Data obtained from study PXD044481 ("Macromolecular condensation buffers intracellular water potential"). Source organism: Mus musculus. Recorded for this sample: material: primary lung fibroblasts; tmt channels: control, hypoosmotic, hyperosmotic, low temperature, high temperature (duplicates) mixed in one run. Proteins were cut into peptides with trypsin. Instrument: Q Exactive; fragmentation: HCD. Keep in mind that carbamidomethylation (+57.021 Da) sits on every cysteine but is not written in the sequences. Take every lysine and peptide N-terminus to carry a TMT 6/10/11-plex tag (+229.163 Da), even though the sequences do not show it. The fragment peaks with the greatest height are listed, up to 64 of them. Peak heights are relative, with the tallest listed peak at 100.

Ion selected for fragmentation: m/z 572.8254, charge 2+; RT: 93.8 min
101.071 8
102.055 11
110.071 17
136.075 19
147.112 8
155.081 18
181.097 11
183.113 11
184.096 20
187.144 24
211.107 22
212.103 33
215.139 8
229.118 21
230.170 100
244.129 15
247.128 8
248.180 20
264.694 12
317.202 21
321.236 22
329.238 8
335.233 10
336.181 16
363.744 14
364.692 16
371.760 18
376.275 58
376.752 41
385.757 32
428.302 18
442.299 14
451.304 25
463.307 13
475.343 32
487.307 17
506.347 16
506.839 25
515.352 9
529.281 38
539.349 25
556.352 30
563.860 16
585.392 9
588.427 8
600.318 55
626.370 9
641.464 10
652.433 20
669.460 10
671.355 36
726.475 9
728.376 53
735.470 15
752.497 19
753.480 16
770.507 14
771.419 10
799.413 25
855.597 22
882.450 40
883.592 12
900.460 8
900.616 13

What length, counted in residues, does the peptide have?
10 residues long.

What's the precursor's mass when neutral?
From (m/z − 1.00728) × 2 we get 1143.636 Da.

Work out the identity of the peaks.
b1 +S at 317.20, b3 +PD at 529.28, b4 +A at 600.32, b5 +A at 671.36, b6 +G at 728.38, b7 +A at 799.41, b8 +T at 900.46, b8-H2O at 882.45, a7 at 771.42, intact tag at 230.17

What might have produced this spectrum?
SPDAAGATIL
Confidence: very strong

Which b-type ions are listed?
b1, b3, b4, b5, b6, b7 and b8.